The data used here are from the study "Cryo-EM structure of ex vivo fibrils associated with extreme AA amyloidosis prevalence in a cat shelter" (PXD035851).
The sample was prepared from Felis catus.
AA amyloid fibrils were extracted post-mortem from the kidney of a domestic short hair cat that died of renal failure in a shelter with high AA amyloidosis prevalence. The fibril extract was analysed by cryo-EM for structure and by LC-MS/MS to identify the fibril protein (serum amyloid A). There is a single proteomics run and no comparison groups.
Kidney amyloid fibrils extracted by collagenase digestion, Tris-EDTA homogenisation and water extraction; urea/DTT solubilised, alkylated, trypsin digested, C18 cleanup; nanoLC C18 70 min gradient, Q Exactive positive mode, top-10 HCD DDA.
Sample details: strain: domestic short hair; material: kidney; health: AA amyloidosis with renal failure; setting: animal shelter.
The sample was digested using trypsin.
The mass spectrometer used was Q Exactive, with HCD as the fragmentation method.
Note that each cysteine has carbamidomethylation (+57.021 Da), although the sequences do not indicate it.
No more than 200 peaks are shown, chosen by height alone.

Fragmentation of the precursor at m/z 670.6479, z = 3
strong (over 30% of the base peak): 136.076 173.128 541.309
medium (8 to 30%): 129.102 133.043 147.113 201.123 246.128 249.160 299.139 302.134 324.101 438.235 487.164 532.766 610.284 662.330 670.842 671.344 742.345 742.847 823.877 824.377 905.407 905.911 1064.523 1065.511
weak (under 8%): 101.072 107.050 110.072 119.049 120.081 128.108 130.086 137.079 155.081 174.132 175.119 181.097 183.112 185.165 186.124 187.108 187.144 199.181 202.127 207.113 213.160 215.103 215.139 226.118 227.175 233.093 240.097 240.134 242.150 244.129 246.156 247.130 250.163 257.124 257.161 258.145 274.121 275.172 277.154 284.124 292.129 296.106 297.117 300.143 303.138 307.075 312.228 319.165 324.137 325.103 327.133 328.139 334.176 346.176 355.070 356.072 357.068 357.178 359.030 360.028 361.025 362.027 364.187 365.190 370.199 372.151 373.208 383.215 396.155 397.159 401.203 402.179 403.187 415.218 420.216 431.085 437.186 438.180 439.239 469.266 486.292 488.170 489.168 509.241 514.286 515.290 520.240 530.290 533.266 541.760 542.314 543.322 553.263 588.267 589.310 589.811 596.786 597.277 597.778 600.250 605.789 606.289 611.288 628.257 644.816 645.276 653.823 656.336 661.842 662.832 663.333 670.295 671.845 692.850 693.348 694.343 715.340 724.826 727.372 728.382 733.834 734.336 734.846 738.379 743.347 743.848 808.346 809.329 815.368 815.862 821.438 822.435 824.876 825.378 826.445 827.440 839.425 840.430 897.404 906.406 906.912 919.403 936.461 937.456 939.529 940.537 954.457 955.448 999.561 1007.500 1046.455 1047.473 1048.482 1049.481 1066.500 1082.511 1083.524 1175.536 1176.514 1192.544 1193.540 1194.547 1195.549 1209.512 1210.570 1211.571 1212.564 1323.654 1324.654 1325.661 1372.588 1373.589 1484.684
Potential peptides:
1) SLYYCIQQDTKGDYQK | 99%
Formula: C88H132N22O30S
Calculated monoisotopic mass: 2008.9200 Da
Backbone bonds with an ion: 14 of 15
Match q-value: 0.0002
Organism: Felis catus
Observed mass: 2008.922 Da
Stretches of unproven order: S1-L2
Fragment matches:
147.11: y1
275.17: y2
438.24: y3
553.26: y4
610.28: y5
738.38: y6
839.43: y7
420.22: y7(2+)
954.46: y8
1082.51: y9
541.76: y9(2+)
1210.57: y10
605.79: y10(2+)
1323.65: y11
662.33: y11(2+)
742.35: y12(2+)
823.88: y13(2+)
905.41: y14(2+)
201.12: b2
364.19: b3
129.10: y1-H2O
130.09: y1-NH3
257.16: y2-H2O
258.15: y2-NH3
1193.54: y10-NH3
596.79: y10-H2O(2+)
597.28: y10-NH3(2+)
653.82: y11-NH3(2+)
733.83: y12-NH3(2+)
815.37: y13-NH3(2+)
183.11: b2-H2O
346.18: b3-H2O
509.24: b4-H2O
173.13: a2
186.12: internal KG
242.15: internal IQ
246.13: internal CI-CO
249.16: internal LY-CO
257.12: internal QQ
274.12: internal CI
277.15: internal LY
292.13: internal YQ
296.11: internal YC-CO
299.14: internal YY-CO
324.10: internal YC
327.13: internal YY
372.15: internal QQD
402.18: internal CIQ
437.19: internal YCI
487.16: internal YYC
600.25: internal LYYC
101.07: imm Q
133.04: imm C(cam)
136.08: imm Y
137.08: imm Y isotope
174.13: a2 isotope
202.13: b2 isotope
247.13: internal CI-CO isotope
250.16: internal LY-CO isotope
300.14: internal YY-CO isotope
325.10: internal YC isotope
328.14: internal YY isotope
365.19: b3 isotope
439.24: y3 isotope
488.17: internal YYC isotope
597.78: y10-NH3(2+) isotope
606.29: y10(2+) isotope
611.29: y5 isotope
662.83: y11(2+) isotope
663.33: y11(2+) 2nd isotope
734.34: y12-NH3(2+) isotope
742.85: y12(2+) isotope
743.35: y12(2+) 2nd isotope
743.85: y12(2+) 3rd isotope
824.38: y13(2+) isotope
824.88: y13(2+) 2nd isotope
825.38: y13(2+) 3rd isotope
840.43: y7 isotope
905.91: y14(2+) isotope
906.41: y14(2+) 2nd isotope
906.91: y14(2+) 3rd isotope
1194.55: y10-NH3 isotope
1195.55: y10-NH3 2nd isotope
1211.57: y10 isotope
1324.65: y11 isotope
1325.66: y11 2nd isotope